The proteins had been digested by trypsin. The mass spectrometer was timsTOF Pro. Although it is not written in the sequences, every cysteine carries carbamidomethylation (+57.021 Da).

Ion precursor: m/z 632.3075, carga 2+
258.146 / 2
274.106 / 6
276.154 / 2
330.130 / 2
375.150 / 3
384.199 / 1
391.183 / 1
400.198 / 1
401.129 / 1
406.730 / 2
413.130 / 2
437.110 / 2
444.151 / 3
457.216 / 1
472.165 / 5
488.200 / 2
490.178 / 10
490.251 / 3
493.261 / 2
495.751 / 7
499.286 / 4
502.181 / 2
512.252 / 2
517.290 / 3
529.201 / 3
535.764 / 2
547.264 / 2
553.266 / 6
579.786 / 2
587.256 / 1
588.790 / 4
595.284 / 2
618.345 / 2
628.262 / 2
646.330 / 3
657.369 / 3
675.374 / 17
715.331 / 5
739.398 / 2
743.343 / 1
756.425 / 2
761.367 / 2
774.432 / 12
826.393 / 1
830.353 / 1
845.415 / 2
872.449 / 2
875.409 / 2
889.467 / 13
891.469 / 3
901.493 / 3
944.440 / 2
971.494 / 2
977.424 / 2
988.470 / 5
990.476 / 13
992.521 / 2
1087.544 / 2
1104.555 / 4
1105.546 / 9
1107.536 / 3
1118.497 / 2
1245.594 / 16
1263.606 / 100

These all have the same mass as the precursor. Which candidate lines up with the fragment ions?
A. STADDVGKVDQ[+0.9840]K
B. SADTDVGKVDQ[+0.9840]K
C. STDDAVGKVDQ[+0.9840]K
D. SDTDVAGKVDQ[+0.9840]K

SADTDVGKVDQ[+0.9840]K (B). How many b and y ions does each candidate match? 11 for A, 15 for B, 9 for C and 7 for D.

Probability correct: 99%
Peak labels: 258.15 y2-H2O; 274.11 b3; 276.15 y2; 375.15 b4; 391.18 y3; 472.17 b5-H2O; 490.18 b5; 490.25 y4; 495.75 y9^2; 553.27 y10^2; 579.79 y11-H2O^2; 588.79 y11^2; 618.35 y5; 628.26 b7-H2O; 657.37 y6-H2O; 675.37 y6; 756.43 y7-H2O; 774.43 y7; 872.45 y8-NH3; 889.47 y8; 988.47 b10; 1087.54 y10-H2O; 1105.55 y10; 1263.61 p